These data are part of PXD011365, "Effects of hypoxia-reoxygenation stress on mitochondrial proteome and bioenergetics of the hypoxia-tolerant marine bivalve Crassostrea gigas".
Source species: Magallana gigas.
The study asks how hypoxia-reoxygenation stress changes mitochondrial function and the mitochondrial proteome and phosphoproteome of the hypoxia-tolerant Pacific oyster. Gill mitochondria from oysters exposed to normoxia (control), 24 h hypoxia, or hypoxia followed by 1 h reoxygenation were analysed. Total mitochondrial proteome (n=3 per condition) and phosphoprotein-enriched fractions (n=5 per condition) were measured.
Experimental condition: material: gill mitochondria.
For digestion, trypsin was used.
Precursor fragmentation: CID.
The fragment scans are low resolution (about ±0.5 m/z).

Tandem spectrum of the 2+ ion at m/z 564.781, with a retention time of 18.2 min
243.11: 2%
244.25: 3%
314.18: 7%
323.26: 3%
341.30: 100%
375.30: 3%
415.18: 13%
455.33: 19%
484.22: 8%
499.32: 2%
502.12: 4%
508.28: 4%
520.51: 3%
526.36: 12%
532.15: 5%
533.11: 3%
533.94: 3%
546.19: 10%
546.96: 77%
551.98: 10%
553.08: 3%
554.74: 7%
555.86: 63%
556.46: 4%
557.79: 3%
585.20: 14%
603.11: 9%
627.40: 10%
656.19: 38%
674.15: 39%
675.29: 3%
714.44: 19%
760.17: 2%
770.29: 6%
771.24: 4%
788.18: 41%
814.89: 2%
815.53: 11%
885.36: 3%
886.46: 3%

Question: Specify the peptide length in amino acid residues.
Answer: Length: 11 residues.

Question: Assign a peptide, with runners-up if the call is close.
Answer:
- [Acetyl]-AEATSTANPPK - firm

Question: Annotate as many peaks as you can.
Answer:
243.11,b2
244.25,y2
314.18,b3
323.26,y3-H2O
341.30,y3
415.18,b4
455.33,y4
484.22,b5-H2O
502.12,b5
526.36,y5
555.86,p-H2O^2
585.20,b6-H2O
627.40,y6
714.44,y7
770.29,b8-H2O
771.24,b8-H2O 13C
815.53,y8
885.36,b9
886.46,y9

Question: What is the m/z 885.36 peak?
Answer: That's b9 at m/z 885.36, in other words the first 9 residues (AEATSTANP), charge 1+.